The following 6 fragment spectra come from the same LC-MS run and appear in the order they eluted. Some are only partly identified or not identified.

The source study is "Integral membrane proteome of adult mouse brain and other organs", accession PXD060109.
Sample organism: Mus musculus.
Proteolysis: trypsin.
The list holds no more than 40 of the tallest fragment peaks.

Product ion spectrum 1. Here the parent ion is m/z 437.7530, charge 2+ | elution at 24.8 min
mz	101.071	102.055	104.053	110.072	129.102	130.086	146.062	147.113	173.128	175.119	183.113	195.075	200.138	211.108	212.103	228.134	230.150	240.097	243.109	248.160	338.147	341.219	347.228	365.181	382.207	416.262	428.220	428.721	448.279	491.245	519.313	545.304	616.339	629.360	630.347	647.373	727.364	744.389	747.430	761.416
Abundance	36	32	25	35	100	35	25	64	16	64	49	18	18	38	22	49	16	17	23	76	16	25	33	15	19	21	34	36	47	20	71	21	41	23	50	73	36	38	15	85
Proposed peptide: INQALTSK
Assignment confidence: fairly high
Mods: none; Molecular formula: C37H67N11O13; Error: -0.6 ppm; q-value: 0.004; Protein match: RNA polymerase II-associated protein 3 (Rpap3, Q9D706); Protein positions: 245-252; Observed mass: 873.491 Da
Fragment assignments: 129.102 y1-18 | 761.416 y7 | 647.373 y6 | 519.313 y5 | 147.113 y1 | 630.347 y6-17 | 228.134 b2 | 448.279 y4 | 744.389 y7-17 | 211.108 b2-17 | 101.071 imm Q | 130.086 y1-17 | 243.109 int(NQ) | 629.360 y6-18 | 200.138 a2

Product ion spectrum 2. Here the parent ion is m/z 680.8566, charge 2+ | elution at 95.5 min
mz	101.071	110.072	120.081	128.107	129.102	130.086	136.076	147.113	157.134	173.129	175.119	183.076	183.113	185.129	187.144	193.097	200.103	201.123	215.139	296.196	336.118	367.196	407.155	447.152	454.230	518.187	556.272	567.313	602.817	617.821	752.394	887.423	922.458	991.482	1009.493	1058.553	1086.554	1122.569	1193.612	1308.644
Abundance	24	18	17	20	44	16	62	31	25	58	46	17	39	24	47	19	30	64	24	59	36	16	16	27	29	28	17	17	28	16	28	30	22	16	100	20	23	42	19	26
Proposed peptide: no reliable match
Observed mass: 1359.699 Da

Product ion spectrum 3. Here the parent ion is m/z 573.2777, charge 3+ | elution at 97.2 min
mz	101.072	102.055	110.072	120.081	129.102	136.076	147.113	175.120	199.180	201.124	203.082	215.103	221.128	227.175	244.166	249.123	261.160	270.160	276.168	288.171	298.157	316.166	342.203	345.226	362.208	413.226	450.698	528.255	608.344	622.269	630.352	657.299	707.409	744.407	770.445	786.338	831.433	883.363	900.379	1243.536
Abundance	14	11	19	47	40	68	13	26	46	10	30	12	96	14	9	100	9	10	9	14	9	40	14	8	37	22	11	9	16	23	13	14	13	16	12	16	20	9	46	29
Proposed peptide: unassigned
Observed mass: 1716.811 Da

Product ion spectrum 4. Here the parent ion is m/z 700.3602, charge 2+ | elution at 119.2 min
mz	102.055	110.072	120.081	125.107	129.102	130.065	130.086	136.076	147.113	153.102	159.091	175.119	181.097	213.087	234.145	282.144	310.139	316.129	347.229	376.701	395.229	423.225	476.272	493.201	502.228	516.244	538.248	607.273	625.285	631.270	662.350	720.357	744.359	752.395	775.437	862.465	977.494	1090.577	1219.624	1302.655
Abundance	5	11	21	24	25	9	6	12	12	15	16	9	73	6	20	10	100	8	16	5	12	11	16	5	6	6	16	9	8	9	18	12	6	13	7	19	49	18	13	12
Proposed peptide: unassigned
Observed mass: 1398.706 Da

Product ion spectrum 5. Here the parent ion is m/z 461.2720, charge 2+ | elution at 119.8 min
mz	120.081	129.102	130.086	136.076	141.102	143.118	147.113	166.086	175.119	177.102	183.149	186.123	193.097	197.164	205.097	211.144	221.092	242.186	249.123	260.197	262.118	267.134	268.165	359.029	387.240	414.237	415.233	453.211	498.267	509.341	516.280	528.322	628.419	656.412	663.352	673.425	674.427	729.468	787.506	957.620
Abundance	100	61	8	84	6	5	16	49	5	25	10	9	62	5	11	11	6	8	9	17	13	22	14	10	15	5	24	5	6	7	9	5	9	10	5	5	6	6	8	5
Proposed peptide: no reliable match
Observed mass: 920.529 Da

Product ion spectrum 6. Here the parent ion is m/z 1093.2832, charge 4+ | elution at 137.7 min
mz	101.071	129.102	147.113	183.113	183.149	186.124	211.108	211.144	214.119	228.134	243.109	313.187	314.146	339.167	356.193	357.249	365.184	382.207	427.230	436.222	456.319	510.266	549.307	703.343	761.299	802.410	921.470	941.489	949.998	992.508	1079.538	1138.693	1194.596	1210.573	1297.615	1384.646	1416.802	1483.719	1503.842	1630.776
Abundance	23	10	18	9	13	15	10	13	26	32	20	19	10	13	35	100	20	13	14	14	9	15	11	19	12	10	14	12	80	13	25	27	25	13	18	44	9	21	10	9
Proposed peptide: none found
Observed mass: 4369.104 Da